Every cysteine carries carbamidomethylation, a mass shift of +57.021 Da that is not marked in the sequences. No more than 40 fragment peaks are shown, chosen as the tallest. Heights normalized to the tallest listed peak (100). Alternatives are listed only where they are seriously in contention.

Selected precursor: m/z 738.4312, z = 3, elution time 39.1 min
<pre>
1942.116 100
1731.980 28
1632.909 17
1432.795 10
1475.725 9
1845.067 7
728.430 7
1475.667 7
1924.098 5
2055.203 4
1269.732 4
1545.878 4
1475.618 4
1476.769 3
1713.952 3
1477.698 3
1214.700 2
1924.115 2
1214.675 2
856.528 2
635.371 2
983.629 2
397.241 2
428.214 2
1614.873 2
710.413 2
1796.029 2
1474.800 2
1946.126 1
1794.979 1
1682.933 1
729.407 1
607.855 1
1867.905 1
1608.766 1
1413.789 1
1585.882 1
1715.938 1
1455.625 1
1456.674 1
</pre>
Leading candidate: TGIPIVSLYGNNKKPTAAQLK (near certain, 99%)
Mods: none | Calculated mass: 2212.2580 Da | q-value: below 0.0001 | Observed mass: 2212.272 Da | Stretches of unproven order: T1-G2, G10-K13, P15-K21
Assigned peaks: y18 at 1942.116, y16 at 1731.980, y15 at 1632.909, y13 at 1432.795, y17 at 1845.067, y7 at 728.430, y18-H2O at 1924.098, y19 at 2055.203, y12 at 1269.732, y14 at 1545.878, y8 at 856.528, y12++ at 635.371

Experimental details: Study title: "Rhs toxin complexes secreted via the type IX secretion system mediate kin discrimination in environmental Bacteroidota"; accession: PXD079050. The origin of the sample is Chryseobacterium nematophagum. The sample: material: culture supernatant (secreted proteins); time: overnight culture; extract: TCA precipitation. The proteins underwent trypsin digestion. Instrument | timsTOF HT.